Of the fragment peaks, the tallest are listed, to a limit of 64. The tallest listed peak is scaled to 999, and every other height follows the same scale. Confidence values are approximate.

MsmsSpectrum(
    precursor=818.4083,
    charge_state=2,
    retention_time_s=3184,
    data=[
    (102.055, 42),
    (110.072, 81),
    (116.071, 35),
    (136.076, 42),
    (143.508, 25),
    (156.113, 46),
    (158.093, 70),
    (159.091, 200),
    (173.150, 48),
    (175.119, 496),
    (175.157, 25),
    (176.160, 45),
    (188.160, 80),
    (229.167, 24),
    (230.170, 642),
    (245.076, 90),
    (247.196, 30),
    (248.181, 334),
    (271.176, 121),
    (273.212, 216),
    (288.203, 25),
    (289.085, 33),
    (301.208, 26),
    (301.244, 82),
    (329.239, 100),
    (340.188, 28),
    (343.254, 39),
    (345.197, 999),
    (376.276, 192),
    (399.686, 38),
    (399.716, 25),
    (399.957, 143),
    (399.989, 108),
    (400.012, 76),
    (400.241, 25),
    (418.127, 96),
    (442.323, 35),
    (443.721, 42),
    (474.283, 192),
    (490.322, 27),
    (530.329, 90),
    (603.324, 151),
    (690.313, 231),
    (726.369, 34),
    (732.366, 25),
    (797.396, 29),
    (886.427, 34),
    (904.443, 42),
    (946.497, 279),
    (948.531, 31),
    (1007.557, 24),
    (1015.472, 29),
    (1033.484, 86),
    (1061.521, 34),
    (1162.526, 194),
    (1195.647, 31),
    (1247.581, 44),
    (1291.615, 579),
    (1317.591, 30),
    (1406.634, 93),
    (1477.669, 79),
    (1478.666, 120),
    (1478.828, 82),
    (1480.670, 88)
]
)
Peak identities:
  175.12 y1 +R
  288.20 y2 +L
  474.28 y3 +W
  603.32 y4 +E
  732.37 y5 +E
  946.50 y7 +LT
  1061.52 y8 +D
  1291.62 y10 +TE
  345.20 b1 +[TMT6plex]-N[Deamidated]
  690.31 b4 +TED
  904.44 b6 +LT
  1033.48 b7 +E
  1162.53 b8 +E
  158.09 y1-NH3
  271.18 y2-NH3
  886.43 b6-H2O
  1015.47 b7-H2O
  245.08 int ED
  102.06 imm E
  159.09 imm W
  230.17 intact tag
Peptide call: [TMT6plex]-N[Deamidated]TEDLTEEWLR
How sure: confident, 99%
Other possibilities: none
Mods: a TMT 6/10/11-plex tag on the N-terminus and deamidation on N1 | Formula: C68[13C]4H111N16[15N]O26 | Monoisotopic mass: 1634.7991 Da | Precursor error: +1.8 ppm | Bond coverage: 8 of 10 | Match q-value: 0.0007 | Source protein: Glia maturation factor beta (Gmfb, Q63228) | Species: Rattus norvegicus

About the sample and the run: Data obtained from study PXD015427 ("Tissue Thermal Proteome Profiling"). Origin (species): Rattus norvegicus. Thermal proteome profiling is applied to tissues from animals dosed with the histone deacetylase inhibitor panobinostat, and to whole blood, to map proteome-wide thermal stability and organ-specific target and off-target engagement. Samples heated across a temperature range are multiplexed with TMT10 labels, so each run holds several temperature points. enzyme=trypsin. How were the spectra acquired? On Q Exactive, using HCD.